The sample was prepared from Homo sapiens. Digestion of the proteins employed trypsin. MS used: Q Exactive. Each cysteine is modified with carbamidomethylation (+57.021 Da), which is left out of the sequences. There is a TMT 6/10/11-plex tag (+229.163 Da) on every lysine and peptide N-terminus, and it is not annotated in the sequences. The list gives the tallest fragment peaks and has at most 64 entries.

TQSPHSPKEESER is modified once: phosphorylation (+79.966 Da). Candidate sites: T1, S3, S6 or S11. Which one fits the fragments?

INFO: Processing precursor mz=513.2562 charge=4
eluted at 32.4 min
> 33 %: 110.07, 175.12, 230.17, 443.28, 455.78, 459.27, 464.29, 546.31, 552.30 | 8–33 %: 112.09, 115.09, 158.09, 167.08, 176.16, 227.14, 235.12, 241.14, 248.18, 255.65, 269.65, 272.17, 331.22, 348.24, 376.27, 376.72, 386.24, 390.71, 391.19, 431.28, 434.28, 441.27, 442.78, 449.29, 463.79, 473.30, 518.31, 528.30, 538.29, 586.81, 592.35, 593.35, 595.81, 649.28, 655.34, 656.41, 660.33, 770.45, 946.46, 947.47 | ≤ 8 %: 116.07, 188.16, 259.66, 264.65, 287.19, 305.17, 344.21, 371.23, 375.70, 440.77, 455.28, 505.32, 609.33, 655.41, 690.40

The assignment to S6 agrees with b5^2+ at 390.71 and b3 at 546.31, while the assignment to S3 does not. Judged by b5^2+ at 390.71, b2 at 459.27 and b3 at 546.31, the fit is to S6 and not to T1. The fragment evidence, y3 at 391.19, y7^2+ at 552.30 and y5 at 649.28, agrees with S6 but not with S11. Localized to S6: TQSPHS(ph)PKEESER.

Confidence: 99%
Marked peaks: {"546.31": "b3", "110.07": "imm(H)", "552.30": "y7^2+", "459.27": "b2", "175.12": "y1", "230.17": "cleaved tag", "586.81": "y8-H3PO4^2+", "528.30": "b3-H2O", "518.31": "a3", "655.34": "y9-H3PO4^2+", "390.71": "b5^2+", "331.22": "b1", "112.09": "imm(R-NH3)", "158.09": "y1-NH3", "391.19": "y3", "441.27": "b2-H2O", "649.28": "y5", "431.28": "a2"}